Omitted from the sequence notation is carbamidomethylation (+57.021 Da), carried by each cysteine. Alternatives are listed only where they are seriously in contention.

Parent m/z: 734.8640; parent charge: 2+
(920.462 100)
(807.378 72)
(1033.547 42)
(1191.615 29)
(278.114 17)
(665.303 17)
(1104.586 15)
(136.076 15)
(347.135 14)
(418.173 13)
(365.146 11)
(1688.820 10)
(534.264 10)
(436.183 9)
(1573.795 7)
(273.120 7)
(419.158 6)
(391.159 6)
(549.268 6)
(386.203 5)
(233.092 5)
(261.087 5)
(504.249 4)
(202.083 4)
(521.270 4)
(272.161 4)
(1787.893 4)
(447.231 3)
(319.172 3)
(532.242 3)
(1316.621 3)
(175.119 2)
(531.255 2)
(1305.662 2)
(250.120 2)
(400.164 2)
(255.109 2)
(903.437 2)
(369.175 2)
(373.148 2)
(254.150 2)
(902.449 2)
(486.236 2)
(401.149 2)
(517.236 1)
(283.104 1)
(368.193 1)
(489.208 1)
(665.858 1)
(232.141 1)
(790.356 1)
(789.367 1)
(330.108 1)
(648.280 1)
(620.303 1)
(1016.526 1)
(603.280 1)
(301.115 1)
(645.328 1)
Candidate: YNSAIIAAMSQSGR
Confidence in the match: almost certain, 99%
Theoretical neutral mass: 1467.7140 Da | Precursor mass error: -0.4 ppm | Matched intensity: 88% | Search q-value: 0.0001 | From protein: Protein artichoke (LOC113496318, A0A7E5VSG8) | Stretches of unproven order: none
Peak identities: Imm-Y 136.08, y1 175.12, internal NS 202.08, y2 232.14, a2 250.12, internal SAI-H2O 254.15, internal NSA-H2O 255.11, b2-NH3 261.09, internal SAI 272.16, internal NSA 273.12, b2 278.11, y3 319.17, b3-H2O 347.14, b3 365.15, internal NSAI 386.20, b4-H2O 418.17, b4-NH3 419.16, b4 436.18, y4 447.23, y5-NH3 517.24, a5 521.27, b5-H2O 531.26, b5-NH3 532.24, y5 534.26, b5 549.27, b6-NH3 645.33, y6-NH3 648.28, y6 665.30, y8-H2O 789.37, y8-NH3 790.36, y8 807.38, y9-H2O 902.45, y9-NH3 903.44, y9 920.46, y10-NH3 1016.53, y10 1033.55, y11 1104.59, y12 1191.62, y13 1305.66

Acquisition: The study's record names Spodoptera frugiperda and Trichoplusia ni. Experimental condition: strain: High Five; material: cells; extract: tryptic peptides, high pH reversed-phase prefractionated; method: MaxQuant Andromeda peak list, HCD FTMS. Proteins were proteolysed with trypsin. The software merged each recognised isotope cluster into one peak at charge 1.